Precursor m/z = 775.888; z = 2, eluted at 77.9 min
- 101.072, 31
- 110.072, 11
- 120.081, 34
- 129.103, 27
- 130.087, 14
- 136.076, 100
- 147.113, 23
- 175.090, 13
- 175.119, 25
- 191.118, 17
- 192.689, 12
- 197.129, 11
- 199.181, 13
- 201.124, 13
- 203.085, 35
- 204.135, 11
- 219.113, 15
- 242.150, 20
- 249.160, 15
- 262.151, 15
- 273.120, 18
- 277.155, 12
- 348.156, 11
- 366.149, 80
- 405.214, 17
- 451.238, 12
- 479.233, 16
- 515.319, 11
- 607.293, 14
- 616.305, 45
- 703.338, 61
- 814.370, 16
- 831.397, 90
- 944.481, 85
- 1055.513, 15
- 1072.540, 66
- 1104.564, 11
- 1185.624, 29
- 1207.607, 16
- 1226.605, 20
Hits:
1. MAYLQIQSPAGQ[Deamidated]SR, 99%
Mods: deamidation on Q12
Molecular formula: C66H107N19O22S
Share of listed intensity explained: 74%
Backbone bonds with an ion: 9 of 13
Source protein: Cathepsin G (CTSG, P08311)
Position in protein: 35-48
Species: Homo sapiens
Precursor neutral mass: 1549.761 Da
Peak annotations: 136.076 immonium Y; 831.397 y8; 944.481 y9; 366.149 b3; 1072.540 y10; 703.338 y7; 616.305 y6; 203.085 b2; 101.072 immonium Q; 1185.624 y11; 175.119 y1; 242.150 internal-LQ; 405.214 internal-YLQ; 479.233 b4; 814.370 y8-NH3; 262.151 y2; 1055.513 y10-NH3; 249.160 internal-YL-CO; 607.293 b5; 175.090 a2; 451.238 a4; 277.155 internal-YL

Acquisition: The specimen is from Homo sapiens. Experimental condition: material: saliva; clinical group: healthy; fraction: 5. Fragmentation = HCD.